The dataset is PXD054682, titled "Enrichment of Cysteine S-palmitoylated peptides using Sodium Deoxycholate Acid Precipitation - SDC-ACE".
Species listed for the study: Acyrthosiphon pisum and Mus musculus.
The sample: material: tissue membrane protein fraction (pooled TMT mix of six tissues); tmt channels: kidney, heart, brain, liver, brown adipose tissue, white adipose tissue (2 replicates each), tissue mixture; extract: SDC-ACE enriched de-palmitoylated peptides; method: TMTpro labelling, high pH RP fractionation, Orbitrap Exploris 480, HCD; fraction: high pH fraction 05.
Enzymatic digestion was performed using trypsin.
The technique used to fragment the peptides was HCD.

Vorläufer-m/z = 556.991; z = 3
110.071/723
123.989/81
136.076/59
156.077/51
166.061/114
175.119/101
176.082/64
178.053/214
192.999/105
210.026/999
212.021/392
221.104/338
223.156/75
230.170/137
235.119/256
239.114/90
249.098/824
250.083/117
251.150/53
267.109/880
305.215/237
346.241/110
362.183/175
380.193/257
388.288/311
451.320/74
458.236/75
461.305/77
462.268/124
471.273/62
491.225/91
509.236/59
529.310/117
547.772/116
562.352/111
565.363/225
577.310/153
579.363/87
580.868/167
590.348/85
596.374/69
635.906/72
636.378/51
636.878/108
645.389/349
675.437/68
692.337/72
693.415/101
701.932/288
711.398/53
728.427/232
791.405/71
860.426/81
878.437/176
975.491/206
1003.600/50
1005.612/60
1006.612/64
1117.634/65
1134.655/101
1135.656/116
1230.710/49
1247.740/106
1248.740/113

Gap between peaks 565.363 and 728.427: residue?
Between the peaks lies a gap of 163.064, matching tyrosine (Y), for which the residue mass is 163.063.

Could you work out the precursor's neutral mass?
The calculation (m/z − 1.00728) × 3 returns 1667.951 Da.

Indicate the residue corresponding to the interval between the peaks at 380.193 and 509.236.
The spacing comes out at 129.043. That corresponds to glutamate (E), residue mass 129.043.

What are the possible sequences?
EHIEK[+304.2071]YK[+304.2071]N
Confidence in the match: confident

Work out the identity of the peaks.
267.109,b2
249.098,b2-H2O
110.071,imm H
645.389,y5^2
701.932,y6^2
380.193,b3
305.215,cleaved tag
728.427,y3
565.363,y2
362.183,b3-H2O
580.868,y4^2
462.268,b5-H2O^2
562.352,internal EK[+304.2071]
636.878,y5-NH3^2
693.415,y6-NH3^2
491.225,b4-H2O
239.114,a2
223.156,internal HI-CO
596.374,internal K[+304.2071]Y
675.437,internal IEK[+304.2071]
471.273,b5^2
136.076,imm Y
509.236,b4
711.398,y3-NH3
251.150,internal HI

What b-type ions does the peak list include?
b2, b3, b4 and b5.